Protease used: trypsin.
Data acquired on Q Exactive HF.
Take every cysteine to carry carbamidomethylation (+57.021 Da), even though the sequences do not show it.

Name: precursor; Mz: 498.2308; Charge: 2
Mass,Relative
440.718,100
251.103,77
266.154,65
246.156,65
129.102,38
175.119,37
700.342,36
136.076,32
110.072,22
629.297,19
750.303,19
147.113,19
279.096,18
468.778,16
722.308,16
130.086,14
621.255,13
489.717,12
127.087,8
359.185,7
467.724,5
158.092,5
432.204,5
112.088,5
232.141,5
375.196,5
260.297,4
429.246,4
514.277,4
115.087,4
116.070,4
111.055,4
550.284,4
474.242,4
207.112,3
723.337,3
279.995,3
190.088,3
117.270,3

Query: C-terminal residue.
R (arginine).

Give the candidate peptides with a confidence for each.
DYADREAR - confident, 99%

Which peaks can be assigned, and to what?
175.119	y1
246.156	y2
375.196	y3
266.154	y4++
359.185	y6++
440.718	y7++
279.096	b2
621.255	b5
750.303	b6
158.092	y1-NH3
514.277	y4-NH3
629.297	y5-NH3
700.342	y6-NH3
432.204	y7-NH3++
251.103	a2
722.308	a6
489.717	p-NH3++
112.088	immonium R-NH3
136.076	immonium Y

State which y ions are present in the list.
y1, y2, y3, y4, y6 and y7.

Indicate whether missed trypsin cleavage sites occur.
1, located after R5.

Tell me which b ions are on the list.
b2, b5 and b6.